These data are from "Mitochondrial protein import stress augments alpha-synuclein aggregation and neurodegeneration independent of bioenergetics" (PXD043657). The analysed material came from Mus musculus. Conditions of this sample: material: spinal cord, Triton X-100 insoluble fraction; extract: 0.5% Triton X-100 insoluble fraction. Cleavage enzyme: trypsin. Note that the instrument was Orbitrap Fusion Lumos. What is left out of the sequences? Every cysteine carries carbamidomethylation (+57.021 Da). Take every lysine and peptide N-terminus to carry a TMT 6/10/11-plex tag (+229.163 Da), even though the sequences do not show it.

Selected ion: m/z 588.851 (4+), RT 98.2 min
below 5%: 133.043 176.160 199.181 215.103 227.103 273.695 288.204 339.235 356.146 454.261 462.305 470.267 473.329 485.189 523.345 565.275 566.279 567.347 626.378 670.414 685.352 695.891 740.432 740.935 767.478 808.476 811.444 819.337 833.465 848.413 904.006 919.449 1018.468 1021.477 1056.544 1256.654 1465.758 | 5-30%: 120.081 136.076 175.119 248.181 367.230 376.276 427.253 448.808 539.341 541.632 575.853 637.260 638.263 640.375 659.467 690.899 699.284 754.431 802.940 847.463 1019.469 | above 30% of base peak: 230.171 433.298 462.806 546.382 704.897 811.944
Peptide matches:
  HSLKPEEEVDALLGK | 0.99
Modified residues: only the fixed ones
Chemical formula: C97[13C]12H181N22[15N]3O31
Intensity explained: 75%
Protein: Synaptotagmin-2 (Syt2, P46097)
Protein positions: 406-420
Species: Mus musculus
Observed mass: 2351.375 Da
Residues the ladder does not order: P5-E6
Fragment ions: y1 at 376.28 | y2 at 433.30 | y3 at 546.38 | y3^2 at 273.70 | y4 at 659.47 | b1 at 367.23 | b2 at 454.26 | b3 at 567.35 | b4^2 at 462.81 | b6^2 at 575.85 | b7^2 at 640.38 | b7^3 at 427.25 | b8^2 at 704.90 | b8^3 at 470.27 | b9^2 at 754.43 | b10^2 at 811.94 | b10^3 at 541.63 | b11^2 at 847.46 | b12^2 at 904.01 | b8-H2O^2 at 695.89 | b10-H2O^2 at 802.94 | a1 at 339.24 | internal-VD at 215.10 | internal-PE at 227.10 | internal-PEE at 356.15 | internal-PEEE at 485.19 | internal-PEEEVD at 699.28 | tag ion at 230.17